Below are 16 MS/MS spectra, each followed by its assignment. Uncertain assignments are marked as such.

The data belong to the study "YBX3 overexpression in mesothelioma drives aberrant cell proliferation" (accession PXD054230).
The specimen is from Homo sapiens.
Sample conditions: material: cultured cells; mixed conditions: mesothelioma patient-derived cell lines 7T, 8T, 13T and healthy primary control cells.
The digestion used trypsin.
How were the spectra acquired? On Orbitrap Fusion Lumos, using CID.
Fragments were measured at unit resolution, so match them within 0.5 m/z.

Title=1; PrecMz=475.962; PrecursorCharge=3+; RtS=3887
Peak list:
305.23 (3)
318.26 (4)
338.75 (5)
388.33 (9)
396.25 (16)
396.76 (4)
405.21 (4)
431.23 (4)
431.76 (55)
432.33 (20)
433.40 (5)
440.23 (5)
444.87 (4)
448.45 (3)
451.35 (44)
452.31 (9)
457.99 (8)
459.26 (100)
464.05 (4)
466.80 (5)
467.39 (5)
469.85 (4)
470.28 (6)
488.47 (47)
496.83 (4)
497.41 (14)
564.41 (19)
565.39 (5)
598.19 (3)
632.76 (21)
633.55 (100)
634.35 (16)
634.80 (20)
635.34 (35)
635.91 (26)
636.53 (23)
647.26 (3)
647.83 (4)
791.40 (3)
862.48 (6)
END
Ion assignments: 451.35: y1 +K(+304.21) | 488.47: b6++ | 396.25: y4++ or b4++ | 635.34: y3 or b3 | 452.31: y1 M+1
Leading candidate: (+304.21)-SRSRSPK(+304.21)
ID confidence: 50%
Other candidates: (+304.21)-GNMALAIK(+304.21) [10%]

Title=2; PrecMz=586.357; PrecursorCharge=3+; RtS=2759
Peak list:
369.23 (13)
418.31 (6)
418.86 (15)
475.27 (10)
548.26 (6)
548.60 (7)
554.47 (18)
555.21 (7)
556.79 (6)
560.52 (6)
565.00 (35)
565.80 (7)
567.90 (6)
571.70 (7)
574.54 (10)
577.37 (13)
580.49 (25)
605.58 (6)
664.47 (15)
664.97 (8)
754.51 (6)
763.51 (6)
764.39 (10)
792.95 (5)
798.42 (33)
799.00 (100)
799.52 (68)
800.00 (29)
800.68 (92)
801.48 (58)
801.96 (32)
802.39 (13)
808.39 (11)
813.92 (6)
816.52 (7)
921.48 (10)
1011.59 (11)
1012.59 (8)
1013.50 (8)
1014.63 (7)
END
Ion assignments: 808.39: y7 | 921.48: y8 +I | 369.23: b1++ +(+304.21)-K(+304.21) | 418.86: b2++ +V | 475.27: b3++ +I | 556.79: b4++ +Y | 664.47: b6++ +SQ | 580.49: parent-H2O+++
Leading candidate: (+304.21)-K(+304.21)VIYSQPSAR
ID confidence: 90%
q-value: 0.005; Source protein: Junctional adhesion molecule A (F11R, Q9Y624); Order taken from the database: S5-Q6, P7-R10

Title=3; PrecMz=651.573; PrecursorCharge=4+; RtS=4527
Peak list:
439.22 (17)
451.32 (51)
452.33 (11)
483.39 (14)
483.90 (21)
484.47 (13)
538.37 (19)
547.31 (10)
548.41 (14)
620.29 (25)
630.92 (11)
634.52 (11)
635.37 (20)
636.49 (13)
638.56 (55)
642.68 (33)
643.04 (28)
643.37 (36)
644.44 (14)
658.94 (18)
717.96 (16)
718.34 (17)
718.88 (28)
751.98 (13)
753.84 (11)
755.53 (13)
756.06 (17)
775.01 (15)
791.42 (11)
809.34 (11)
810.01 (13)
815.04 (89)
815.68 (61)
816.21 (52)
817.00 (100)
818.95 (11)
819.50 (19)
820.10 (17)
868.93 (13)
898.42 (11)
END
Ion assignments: 451.32: y1 +K(+304.21) | 538.37: y2 +S | 717.96: y9++ | 775.01: y10++ +N | 658.94: b9++ | 635.37: y3-NH3 or y8-H2O++ | 868.93: y12++ or b12++ | 452.33: y1 M+1
Leading candidate: (+304.21)-SVTDC(+57.02)TSNFC(+57.02)LFQSNSK(+304.21)
ID confidence: 90%
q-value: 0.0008; Source protein: Serotransferrin (TF, Q29443); Order taken from the database: S1-S7, C10-N15

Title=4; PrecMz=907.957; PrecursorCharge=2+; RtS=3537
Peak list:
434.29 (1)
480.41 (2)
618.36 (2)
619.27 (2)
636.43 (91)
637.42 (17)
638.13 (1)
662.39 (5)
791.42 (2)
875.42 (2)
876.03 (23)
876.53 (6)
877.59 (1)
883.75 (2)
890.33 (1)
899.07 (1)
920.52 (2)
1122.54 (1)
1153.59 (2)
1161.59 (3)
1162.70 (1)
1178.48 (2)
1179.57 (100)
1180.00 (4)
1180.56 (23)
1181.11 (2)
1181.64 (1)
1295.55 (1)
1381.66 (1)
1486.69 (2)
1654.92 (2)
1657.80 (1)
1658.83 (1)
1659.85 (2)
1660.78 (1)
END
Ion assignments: 636.43: y6 | 1153.59: y11 | 434.29: b1 +(+304.21)-E | 662.39: b3 +LD | 791.42: b4 +E | 920.52: b5 +E | 1179.57: b8 +GSD | 618.36: y6-H2O | 1161.59: b8-H2O | 637.42: y6 M+1 | 1162.70: b8-H2O M+1
Leading candidate: (+304.21)-ELDEEGSDPPLPGR
ID confidence: 90%
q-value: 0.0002; Source protein: Protein cholesin (CHLSN, Q9BRJ6); Order taken from the database: L2-D3, G6-D8, P9-R14

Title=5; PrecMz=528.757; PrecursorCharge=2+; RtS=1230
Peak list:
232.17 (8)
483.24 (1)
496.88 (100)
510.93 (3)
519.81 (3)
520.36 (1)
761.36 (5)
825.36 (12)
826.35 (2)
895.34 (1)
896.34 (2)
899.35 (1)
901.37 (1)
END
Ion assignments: 232.17: y2 +GR | 825.36: b5 | 519.81: parent-H2O++ | 826.35: b5 M+1
Leading candidate: (+304.21)-GSM(+15.99)NDGR
ID confidence: 60%

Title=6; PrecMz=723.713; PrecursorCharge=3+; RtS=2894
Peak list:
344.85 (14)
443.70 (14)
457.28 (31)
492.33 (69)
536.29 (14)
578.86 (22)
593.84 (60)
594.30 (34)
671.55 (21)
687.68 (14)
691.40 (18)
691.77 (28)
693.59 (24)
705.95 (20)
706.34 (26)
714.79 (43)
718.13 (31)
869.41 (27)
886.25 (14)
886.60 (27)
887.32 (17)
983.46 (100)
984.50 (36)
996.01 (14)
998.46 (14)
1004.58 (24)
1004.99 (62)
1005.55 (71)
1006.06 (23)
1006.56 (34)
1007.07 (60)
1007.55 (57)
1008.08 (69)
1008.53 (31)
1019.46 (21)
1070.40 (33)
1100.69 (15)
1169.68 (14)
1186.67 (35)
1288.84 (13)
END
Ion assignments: 886.60: y8 | 443.70: y8++ | 983.46: y9 +P | 492.33: y9++ | 1070.40: y10 +S | 344.85: b3++ +(+304.21)-RVQ | 457.28: b5++ +PQ | 1186.67: b7 +WS | 593.84: b7++ | 998.46: b15++ | 671.55: b3-NH3 | 1169.68: b7-NH3 | 869.41: b13++ or y8-NH3 | 984.50: y9 M+1
Leading candidate: (+304.21)-RVQPQWSPPAGTQPC(+57.02)R
ID confidence: 99%
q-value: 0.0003; Source protein: Cysteine--tRNA ligase, cytoplasmic (CARS1, P49589); Order taken from the database: R1-Q3, P4-Q5, P9-C15

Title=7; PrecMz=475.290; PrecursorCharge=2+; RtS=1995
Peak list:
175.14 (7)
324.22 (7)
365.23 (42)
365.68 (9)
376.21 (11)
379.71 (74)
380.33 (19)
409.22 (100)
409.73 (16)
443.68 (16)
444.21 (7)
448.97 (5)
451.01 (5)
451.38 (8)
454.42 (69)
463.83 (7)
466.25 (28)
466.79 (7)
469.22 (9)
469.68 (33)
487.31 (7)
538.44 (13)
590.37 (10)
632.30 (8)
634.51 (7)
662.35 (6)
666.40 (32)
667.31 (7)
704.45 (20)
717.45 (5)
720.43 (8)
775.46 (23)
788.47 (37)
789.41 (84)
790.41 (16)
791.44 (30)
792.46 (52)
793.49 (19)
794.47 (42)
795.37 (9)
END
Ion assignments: 175.14: y1 +R | 487.31: y5 | 376.21: b1 +(+304.21)-A | 704.45: b5 | 775.46: b6 +A | 466.25: parent-H2O++
Leading candidate: (+304.21)-ASVAAAR
ID confidence: 75%

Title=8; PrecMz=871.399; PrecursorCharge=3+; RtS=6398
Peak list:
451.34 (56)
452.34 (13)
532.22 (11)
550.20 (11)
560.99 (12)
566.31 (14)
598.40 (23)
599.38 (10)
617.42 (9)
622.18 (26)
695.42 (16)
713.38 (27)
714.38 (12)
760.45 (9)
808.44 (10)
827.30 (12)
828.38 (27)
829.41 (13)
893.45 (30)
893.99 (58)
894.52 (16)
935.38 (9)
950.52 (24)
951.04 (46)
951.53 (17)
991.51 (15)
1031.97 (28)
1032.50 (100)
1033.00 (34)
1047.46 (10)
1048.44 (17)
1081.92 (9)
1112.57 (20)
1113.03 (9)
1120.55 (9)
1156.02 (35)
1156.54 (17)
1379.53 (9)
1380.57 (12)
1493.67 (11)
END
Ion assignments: 451.34: y1 +K(+304.21) | 598.40: y2 +F | 713.38: y3 +D | 828.38: y4 +D | 991.51: y5 +Y | 1120.55: y6 +E | 560.99: y6++ | 617.42: y7++ +I | 1032.50: y15++ | 1156.02: y17++ +SC(+57.02) | 550.20: b4 | 827.30: b6 +YN | 1379.53: b12 | 1081.92: b18++ | 695.42: y3-H2O | 532.22: b4-H2O | 950.52: y14++ or b16++ | 452.34: y1 M+1 | 599.38: y2 M+1 | 714.38: y3 M+1 | 829.41: y4 M+1
Leading candidate: (+42.01)-MESC(+57.02)YNPGLDGIIEYDDFK(+304.21)
ID confidence: 99%
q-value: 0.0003; Source protein: Nuclear factor NF-kappa-B p100 subunit (NFKB2, Q00653); Order taken from the database: M1-E2, S3-C4, Y5-N6, P7-I12

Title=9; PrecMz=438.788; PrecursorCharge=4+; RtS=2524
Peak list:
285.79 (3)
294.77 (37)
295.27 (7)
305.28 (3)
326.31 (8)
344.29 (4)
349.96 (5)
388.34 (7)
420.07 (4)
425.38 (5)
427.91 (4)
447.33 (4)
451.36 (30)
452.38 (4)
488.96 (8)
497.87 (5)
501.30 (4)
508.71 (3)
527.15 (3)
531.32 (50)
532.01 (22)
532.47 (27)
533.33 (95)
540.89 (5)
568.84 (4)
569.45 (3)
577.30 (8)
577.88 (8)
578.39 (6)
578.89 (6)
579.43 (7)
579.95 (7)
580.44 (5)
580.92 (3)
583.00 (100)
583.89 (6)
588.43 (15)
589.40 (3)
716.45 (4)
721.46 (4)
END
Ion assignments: 451.36: y1 +K(+304.21) | 588.43: y2 +H | 294.77: y2++ | 533.33: b5++ | 583.00: b6++ +V | 452.38: y1 M+1 | 589.40: y2 M+1
Leading candidate: (+304.21)-GK(+304.21)VTAVHK(+304.21)
ID confidence: 98%
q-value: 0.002; Source protein: Isocitrate dehydrogenase [NAD] subunit beta, mitochondrial (IDH3B, O43837); Order taken from the database: G1-A5

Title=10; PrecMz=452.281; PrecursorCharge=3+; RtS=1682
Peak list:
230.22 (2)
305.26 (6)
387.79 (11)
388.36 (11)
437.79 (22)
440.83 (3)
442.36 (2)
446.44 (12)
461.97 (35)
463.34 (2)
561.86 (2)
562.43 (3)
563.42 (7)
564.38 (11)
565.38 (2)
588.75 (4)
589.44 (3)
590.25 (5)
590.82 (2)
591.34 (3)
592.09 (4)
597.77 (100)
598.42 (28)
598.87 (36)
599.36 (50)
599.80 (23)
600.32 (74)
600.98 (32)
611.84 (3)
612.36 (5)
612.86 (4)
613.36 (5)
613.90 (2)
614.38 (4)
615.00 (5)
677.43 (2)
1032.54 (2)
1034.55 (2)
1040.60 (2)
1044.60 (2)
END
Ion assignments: 463.34: b2 +(+304.21)-SA | 564.38: b3 +T | 589.44: y2-H2O | 437.79: y5-H2O++ | 446.44: parent-H2O+++ | 565.38: b3 M+1
Leading candidate: (+304.21)-SATPSRK(+304.21)
ID confidence: 85%
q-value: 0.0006; Source protein: Ran GTPase-activating protein 1 (RANGAP1, P46060); Order taken from the database: S1-A2, P4-K7

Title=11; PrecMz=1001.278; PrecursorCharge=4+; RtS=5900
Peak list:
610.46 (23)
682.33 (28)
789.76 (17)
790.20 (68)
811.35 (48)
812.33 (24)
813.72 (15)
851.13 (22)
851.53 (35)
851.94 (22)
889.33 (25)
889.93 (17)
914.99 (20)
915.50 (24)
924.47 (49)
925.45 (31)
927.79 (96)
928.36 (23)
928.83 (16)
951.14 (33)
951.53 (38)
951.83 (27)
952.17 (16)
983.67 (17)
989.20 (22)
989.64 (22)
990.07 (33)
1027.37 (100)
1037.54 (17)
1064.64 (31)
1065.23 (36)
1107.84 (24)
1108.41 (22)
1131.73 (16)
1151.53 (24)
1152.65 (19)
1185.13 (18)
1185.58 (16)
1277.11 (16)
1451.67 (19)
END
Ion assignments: 682.33: y5 | 811.35: y6 +E | 924.47: y7 +L | 1037.54: y8 +L | 1151.53: y9 +N | 1451.67: y12 +NDA | 915.50: b9++ | 790.20: b15+++ | 813.72: b16+++ +A | 851.53: b17+++ +I | 889.33: b18+++ +N | 927.79: b19+++ +D | 951.53: b20+++ +A | 1064.64: b23+++ +NLL | 1107.84: b24+++ +E | 812.33: y6 M+1 | 925.45: y7 M+1 | 1152.65: y9 M+1
Leading candidate: (+304.21)-RGQIC(+57.02)WYQK(+304.21)PGVGLDAINDANLLEAC(+57.02)IYR
ID confidence: 90%
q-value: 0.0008; Source protein: Farnesyl pyrophosphate synthase (FDPS, P14324); Order taken from the database: R1-K9, P10-D15, A25-R29

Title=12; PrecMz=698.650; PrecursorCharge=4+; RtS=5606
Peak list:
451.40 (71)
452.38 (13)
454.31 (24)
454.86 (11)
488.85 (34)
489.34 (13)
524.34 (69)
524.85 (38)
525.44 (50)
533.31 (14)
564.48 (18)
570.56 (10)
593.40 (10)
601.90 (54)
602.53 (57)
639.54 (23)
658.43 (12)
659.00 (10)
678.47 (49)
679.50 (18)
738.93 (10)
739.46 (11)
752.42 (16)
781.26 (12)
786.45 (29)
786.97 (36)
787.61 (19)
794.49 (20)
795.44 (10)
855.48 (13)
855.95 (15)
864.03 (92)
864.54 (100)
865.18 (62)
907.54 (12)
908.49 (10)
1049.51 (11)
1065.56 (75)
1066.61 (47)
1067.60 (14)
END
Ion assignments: 451.40: y1 +K(+304.21) | 564.48: y2 +L | 678.47: y3 +N | 601.90: y8++ | 658.43: y9++ +I | 864.03: y13++ | 794.49: b5 | 907.54: b6 +I | 1065.56: b8 +SA | 738.93: b12++ | 786.45: b13-H2O++ | 452.38: y1 M+1 | 679.50: y3 M+1 | 1066.61: b8 M+1
Leading candidate: (+304.21)-TPSFGISAPQVSIPDVNVNLK(+304.21)
ID confidence: 90%
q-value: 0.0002; Source protein: Neuroblast differentiation-associated protein AHNAK (AHNAK, Q09666); Order taken from the database: T1-G5, S7-A8, P9-S12, P14-V18

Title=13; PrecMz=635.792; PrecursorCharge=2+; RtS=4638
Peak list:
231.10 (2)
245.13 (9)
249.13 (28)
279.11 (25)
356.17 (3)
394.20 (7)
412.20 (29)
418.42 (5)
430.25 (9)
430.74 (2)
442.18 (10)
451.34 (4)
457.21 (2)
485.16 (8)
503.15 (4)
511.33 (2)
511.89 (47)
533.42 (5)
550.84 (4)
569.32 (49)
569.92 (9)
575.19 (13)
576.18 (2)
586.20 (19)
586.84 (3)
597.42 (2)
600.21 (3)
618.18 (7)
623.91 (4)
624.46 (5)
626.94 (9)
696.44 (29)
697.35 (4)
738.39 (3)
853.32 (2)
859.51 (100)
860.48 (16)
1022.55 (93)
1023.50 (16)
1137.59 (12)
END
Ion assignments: 249.13: y2 +DD | 412.20: y3 +Y | 575.19: y4 +Y | 738.39: y5 +Y | 853.32: y6 +D | 418.42: b1 +(+304.21)-L | 533.42: b2 +D | 696.44: b3 +Y | 859.51: b4 +Y | 1022.55: b5 +Y | 1137.59: b6 +D | 231.10: y2-H2O | 394.20: y3-H2O | 626.94: parent-H2O++ | 576.18: y4 M+1 | 697.35: b3 M+1 | 860.48: b4 M+1 | 1023.50: b5 M+1
Leading candidate: (+304.21)-LDYYYDD
ID confidence: 99%
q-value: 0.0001; Source protein: Torsin-1A (TOR1A, O14656); Order taken from the database: none

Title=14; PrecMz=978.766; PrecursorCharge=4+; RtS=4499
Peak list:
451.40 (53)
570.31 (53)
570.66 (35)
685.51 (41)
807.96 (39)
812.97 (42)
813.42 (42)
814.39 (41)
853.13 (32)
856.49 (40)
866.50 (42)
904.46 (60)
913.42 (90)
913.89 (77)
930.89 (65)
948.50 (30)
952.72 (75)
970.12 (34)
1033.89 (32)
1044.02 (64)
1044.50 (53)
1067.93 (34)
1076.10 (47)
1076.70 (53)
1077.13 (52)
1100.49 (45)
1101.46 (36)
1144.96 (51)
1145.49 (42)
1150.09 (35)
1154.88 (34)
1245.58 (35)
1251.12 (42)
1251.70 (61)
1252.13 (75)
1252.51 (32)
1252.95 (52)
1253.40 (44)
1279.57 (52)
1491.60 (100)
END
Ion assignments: 451.40: y1 +K(+304.21) | 685.51: y3 +AY | 930.89: y13++ | 1044.02: y15++ +PE | 1144.96: y17++ +SN | 1251.70: y19++ +TL | 570.31: b5++ | 812.97: b10++ | 856.49: b11++ +S | 913.42: b12++ +N | 1076.10: b15++ +PEV | 1150.09: b16++ +F | 1033.89: b23+++ | 1154.88: b26+++ +EAY
Leading candidate: (+304.21)-ATDK(+304.21)DITGTLSNPEVFNYGVETHEAYK(+304.21)
ID confidence: 99%
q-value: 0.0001; Source protein: Ribosyldihydronicotinamide dehydrogenase [quinone] (NQO2, P16083); Order taken from the database: A1-D5, I6-G8, T9-L10, P13-E14, N17-H23, A25-Y26

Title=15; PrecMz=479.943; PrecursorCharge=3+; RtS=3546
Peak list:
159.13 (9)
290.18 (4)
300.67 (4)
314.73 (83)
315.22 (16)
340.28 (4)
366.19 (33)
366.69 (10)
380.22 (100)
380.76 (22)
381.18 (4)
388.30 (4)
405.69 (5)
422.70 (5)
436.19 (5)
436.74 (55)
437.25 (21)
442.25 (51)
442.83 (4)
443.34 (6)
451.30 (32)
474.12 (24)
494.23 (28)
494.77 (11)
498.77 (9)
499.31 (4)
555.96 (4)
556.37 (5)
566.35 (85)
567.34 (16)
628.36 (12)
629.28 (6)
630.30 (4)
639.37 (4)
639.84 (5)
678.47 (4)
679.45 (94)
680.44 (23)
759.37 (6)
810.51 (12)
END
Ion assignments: 451.30: y1 +K(+304.21) | 678.47: y3 +NL | 498.77: y6++ +SAC(+57.02) | 442.25: b1 +(+304.21)-H | 300.67: b3++ +SA | 380.76: b4++ +C(+57.02) | 494.23: b6++ +NL | 474.12: parent-H2O+++
Leading candidate: (+304.21)-HSAC(+57.02)NLK(+304.21)
ID confidence: 90%
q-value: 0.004; Source protein: NACHT, LRR and PYD domains-containing protein 13 (NLRP13, Q86W25); Order taken from the database: S2-A3, N5-L6

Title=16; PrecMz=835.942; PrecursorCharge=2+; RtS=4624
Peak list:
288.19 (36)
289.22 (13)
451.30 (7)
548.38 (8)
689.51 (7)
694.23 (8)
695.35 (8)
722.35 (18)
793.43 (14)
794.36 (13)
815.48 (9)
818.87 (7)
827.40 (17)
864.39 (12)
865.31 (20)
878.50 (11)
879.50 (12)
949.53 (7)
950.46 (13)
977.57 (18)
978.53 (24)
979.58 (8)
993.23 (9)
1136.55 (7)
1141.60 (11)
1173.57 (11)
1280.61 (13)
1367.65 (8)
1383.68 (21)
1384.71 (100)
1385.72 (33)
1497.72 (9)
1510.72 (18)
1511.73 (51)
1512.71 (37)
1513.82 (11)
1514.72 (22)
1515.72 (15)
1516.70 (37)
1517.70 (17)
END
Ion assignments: 288.19: y2 +IR | 878.50: y7 | 722.35: b4 | 793.43: b5 +A | 864.39: b6 +A | 977.57: b7 +I | 1383.68: b10 +YQD | 694.23: y5 or a4
Leading candidate: (+304.21)-SGSWAAIYQDIR
ID confidence: 90%
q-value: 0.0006; Source protein: Tyrosine-protein phosphatase non-receptor type 1 (PTPN1, P18031); Order taken from the database: S1-W4, Y8-D10, I11-R12